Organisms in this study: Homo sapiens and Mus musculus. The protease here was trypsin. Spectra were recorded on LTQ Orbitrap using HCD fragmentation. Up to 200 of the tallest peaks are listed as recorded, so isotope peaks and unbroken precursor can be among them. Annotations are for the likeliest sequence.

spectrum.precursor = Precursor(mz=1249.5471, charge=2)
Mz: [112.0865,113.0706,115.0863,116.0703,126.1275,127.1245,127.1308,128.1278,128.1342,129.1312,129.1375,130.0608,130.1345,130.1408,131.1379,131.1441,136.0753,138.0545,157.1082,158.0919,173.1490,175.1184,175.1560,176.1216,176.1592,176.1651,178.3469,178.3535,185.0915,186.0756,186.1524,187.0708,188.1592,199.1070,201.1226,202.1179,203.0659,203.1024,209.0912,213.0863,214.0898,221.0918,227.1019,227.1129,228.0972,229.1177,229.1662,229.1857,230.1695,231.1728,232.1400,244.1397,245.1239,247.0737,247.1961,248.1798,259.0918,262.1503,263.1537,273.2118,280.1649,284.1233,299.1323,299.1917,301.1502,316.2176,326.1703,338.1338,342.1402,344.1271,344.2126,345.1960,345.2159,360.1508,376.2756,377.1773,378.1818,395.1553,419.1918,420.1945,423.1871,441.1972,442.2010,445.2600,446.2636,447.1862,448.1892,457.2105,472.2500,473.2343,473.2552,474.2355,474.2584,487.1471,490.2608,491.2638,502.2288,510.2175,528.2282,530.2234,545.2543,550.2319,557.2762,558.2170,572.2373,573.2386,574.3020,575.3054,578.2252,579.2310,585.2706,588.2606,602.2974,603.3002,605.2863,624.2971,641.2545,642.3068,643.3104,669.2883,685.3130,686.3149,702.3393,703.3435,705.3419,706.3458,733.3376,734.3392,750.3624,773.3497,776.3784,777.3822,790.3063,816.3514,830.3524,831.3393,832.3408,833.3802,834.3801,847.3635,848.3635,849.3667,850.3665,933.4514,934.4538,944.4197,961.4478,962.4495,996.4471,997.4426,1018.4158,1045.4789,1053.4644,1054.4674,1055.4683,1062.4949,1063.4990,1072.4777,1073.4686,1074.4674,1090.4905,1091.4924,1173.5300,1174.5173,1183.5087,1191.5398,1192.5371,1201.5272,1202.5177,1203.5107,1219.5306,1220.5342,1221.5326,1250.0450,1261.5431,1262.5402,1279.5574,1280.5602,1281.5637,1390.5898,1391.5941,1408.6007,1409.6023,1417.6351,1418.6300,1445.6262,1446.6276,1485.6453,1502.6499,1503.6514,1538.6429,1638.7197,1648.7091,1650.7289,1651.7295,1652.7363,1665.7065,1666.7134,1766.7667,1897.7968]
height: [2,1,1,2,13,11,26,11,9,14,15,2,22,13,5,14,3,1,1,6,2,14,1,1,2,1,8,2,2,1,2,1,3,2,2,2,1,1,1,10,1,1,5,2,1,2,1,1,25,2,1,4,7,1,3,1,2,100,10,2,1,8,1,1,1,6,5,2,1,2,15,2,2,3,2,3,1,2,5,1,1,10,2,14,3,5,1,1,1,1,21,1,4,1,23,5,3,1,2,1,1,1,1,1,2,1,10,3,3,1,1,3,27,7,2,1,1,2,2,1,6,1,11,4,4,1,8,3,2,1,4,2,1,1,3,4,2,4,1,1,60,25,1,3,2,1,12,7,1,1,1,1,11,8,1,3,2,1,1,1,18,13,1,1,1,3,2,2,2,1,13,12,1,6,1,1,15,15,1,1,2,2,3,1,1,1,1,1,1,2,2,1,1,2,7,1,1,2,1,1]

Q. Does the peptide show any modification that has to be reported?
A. Modified: yes (a TMT 6/10/11-plex tag on the N-terminus).

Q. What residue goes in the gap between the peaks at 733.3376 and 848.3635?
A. Gap: 115.0259 | Match: aspartate (D) | Residue mass: 115.0269

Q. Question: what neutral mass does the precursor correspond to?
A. Result 2497.080 Da; calc: (m/z − 1.00728) × 2.

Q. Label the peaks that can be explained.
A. immonium R-NH3 (112.09) | reporter ion (126.13) | reporter ion (127.12) | reporter ion (127.13) | reporter ion (128.13) | reporter ion (128.13) | reporter ion (129.13) | reporter ion (129.14) | reporter ion (130.13) | reporter ion (130.14) | reporter ion (131.14) | reporter ion (131.14) | immonium Y (136.08) | y(1)-H2O (157.11) | y(1)-NH3 (158.09) | y(1) (175.12) | y(1) 13C (176.12) | internal-PD-CO (185.09) | internal-EG (187.07) | internal-EP-CO (199.11) | internal-DL-CO (201.12) | internal-DS (203.07) | internal-EP-H2O (209.09) | internal-PD (213.09) | internal-PD 13C (214.09) | internal-GY (221.09) | internal-EP (227.10) | internal-DL (229.12) | whole tag (230.17) | whole tag 13C (231.17) | y(2)-H2O (244.14) | y(2)-NH3 (245.12) | internal-MD (247.07) | internal-EE (259.09) | y(2) (262.15) | y(2) 13C (263.15) | internal-PEG (284.12) | a(1) (316.22) | internal-PDL (326.17) | internal-MPD (344.13) | b(1) (344.21) | b(1) 13C (345.22) | y(3)-NH3 (360.15) | y(3) (377.18) | y(3) 13C (378.18) | internal-PDLD (441.20) | internal-PDLD 13C (442.20) | a(2) (445.26) | a(2) 13C (446.26) | internal-PEGY (447.19) | internal-PEGY 13C (448.19) | internal-MPDL (457.21) | y(4)-H2O (472.25) | y(4)-NH3 (473.23) | b(2) (473.26) | b(2) 13C (474.26) | y(4) (490.26) | y(4) 13C (491.26) | internal-PDLDS (528.23) | a(3) (574.30) | a(3) 13C (575.31) | internal-PEGYM (578.23) | internal-PEGYM 13C (579.23) | b(3)-NH3 (585.27) | y(5)-NH3 (588.26) | b(3) (602.30) | b(3) 13C (603.30) | y(5) (605.29) | y(6)-NH3 (685.31) | y(6)-NH3 13C (686.31) | y(6) (702.34) | y(6) 13C (703.34) | a(4) (705.34) | a(4) 13C (706.35) | b(4) (733.34) | b(4) 13C (734.34) | y(7)-NH3 (816.35) | b(5)-H2O (830.35) | b(5)-NH3 (831.34) | b(5)-NH3 13C (832.34) | y(7) (833.38) | y(7) 13C (834.38) | b(5) (848.36) | b(5) 13C (849.37) | b(5) 13C2 (850.37) | a(6) (933.45) | a(6) 13C (934.45) | b(6)-NH3 (944.42) | b(6) (961.45) | b(6) 13C (962.45) | y(8) (996.45) | y(8) 13C (997.44) | y(9) (1053.46) | y(9) 13C (1054.47) | y(9) 13C2 (1055.47) | a(7) (1062.49) | a(7) 13C (1063.50) | b(7)-H2O (1072.48) | b(7)-NH3 (1073.47) | b(7)-NH3 13C (1074.47) | b(7) (1090.49) | b(7) 13C (1091.49) | a(8) (1191.54) | a(8) 13C (1192.54) | b(8)-H2O (1201.53) | b(8) (1219.53) | b(8) 13C (1220.53) | b(8) 13C2 (1221.53) | y(11)-H2O (1261.54) | y(11)-H2O 13C (1262.54) | y(11) (1279.56) | y(11) 13C (1280.56) | y(11) 13C2 (1281.56) | y(12)-H2O (1390.59) | y(12) (1408.60) | y(12) 13C (1409.60) | a(10) (1417.64) | a(10) 13C (1418.63) | b(10) (1445.63) | b(10) 13C (1446.63) | b(11) (1502.65) | y(14) (1650.73) | b(12) (1665.71)

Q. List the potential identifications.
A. [+229.1629]-NEEMDLEEPEGYMPDLDSR
Confidence in the match: very high, 99%

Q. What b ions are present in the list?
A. b1, b2, b3, b4, b5, b6, b7, b8, b10, b11 and b12.

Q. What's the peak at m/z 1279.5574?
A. Ion: y(11). m/z: 1279.5574. Corresponds to the last 11 residues (PEGYMPDLDSR), charge 1+.

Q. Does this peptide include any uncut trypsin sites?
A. None.